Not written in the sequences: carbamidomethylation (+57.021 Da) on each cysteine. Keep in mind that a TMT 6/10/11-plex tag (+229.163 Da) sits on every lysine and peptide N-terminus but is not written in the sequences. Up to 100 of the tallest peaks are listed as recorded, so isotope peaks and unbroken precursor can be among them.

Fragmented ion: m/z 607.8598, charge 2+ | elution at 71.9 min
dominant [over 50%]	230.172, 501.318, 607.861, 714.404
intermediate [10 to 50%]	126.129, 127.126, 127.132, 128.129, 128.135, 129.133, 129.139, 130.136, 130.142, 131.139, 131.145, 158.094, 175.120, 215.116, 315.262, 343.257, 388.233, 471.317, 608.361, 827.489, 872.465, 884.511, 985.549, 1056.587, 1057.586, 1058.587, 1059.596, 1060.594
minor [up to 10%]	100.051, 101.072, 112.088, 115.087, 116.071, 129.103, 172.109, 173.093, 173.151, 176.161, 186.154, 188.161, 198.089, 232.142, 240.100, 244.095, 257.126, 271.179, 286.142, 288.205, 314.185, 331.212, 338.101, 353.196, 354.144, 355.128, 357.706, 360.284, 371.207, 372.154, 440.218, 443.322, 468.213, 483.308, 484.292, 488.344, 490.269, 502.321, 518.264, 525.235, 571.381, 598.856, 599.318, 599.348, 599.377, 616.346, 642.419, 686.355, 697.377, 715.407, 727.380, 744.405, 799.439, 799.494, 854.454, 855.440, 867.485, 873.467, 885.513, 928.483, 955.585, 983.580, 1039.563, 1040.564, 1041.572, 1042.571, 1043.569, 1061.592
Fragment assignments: y(1) +R 175.120; y(2) +G 232.142; y(3) +V 331.212; y(4) +G 388.233; y(5) +L 501.318; y(6) +D 616.346; y(7) +Q 744.405; y(8) +Q 872.465; b(1) +L 343.257; b(2) +Q 471.317; b(3) +Q 599.377; b(4) +D 714.404; b(5) +L 827.489; b(6) +G 884.511; b(7) +V 983.580; y(1)-17 158.094; y(2)-17 215.116; y(3)-17 314.185; y(4)-17 371.207; y(5)-17 484.292; y(6)-17 599.318; y(7)-17 727.380; y(8)-18 854.454; y(8)-17 855.440; b(4)-17 697.377; b(6)-17 867.485; a(1) 315.262; a(2) 443.322; a(3) 571.381; a(5) 799.494; a(7) 955.585; parent-18^2+ 598.856; parent-17^2+ 599.348; parent^2+ 607.861; int(QD) 244.095; int(QQ) 257.126; int(DLG) 286.142; int(QQD) 372.154; Q immonium 101.072; R-17 immonium 112.088; tag ion 230.172; reporter ion 126.129; reporter ion 127.126; reporter ion 127.132; reporter ion 128.129; reporter ion 128.135; reporter ion 129.133; reporter ion 129.139; reporter ion 130.136; reporter ion 130.142; reporter ion 131.139; reporter ion 131.145; y(5) iso1 502.321; parent^2+ iso1 608.361; b(4) iso1 715.407; y(8) iso1 873.467; b(6) iso1 885.513
Peptide candidates: {"LQQDLGVGR": "99%"}
Chemical formula: C49[13C]4H92N15[15N]O16
Error: +5.7 ppm
Backbone bonds with an ion: 8 of 8
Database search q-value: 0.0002
Protein match: Orotidine 5'-phosphate decarboxylase (pyrF, B8FT07)
Location: 140-148
Species: Desulfitobacterium hafniense
Measured neutral mass: 1213.705 Da

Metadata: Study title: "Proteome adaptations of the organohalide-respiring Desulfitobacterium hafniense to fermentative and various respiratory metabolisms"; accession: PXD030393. The sample was prepared from Desulfitobacterium hafniense DCB-2. Conditions of this sample: strain: DCB-2; material: cells; extract: OFF-Gel peptide fraction; fraction: 07. Digestion was done with trypsin. Setup: Orbitrap Fusion Lumos, HCD.